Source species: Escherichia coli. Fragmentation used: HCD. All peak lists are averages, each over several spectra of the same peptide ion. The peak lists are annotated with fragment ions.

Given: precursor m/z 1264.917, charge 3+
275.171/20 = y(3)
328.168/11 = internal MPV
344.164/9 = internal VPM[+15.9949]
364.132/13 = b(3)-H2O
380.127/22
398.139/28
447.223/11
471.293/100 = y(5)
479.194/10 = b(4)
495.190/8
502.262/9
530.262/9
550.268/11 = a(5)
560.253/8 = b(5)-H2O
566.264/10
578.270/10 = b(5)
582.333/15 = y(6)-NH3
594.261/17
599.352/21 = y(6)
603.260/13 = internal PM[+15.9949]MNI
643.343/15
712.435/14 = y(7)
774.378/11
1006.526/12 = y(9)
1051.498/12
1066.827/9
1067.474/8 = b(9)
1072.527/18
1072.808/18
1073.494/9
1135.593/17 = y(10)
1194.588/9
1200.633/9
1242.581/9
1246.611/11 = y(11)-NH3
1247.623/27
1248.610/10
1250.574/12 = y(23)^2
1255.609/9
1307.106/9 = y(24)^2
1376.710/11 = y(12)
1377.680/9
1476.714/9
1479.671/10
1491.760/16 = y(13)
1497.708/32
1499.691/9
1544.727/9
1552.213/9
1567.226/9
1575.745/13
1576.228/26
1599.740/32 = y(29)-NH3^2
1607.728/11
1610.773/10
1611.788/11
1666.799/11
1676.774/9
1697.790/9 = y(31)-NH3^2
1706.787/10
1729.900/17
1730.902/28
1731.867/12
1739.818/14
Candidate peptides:
  YSMPVPM[+15.9949]MNIIN[+0.9840]GGEHADNNVDIQEFM[+15.9949]IQPVGAK (40%)
  YSM[+15.9949]PVPMMNIINGGEHADNN[+0.9840]VDIQEFM[+15.9949]IQPVGAK (25%)
  YSMPVPM[+15.9949]MNIINGGEHADN[+0.9840]NVDIQEFM[+15.9949]IQPVGAK (10%)
  YSMPVPMM[+15.9949]NIINGGEHADNN[+0.9840]VDIQEFM[+15.9949]IQPVGAK (5%)
Source protein: Enolase (eno, P0A6P9)
Protein positions: 144-177
Protein's organism: Escherichia coli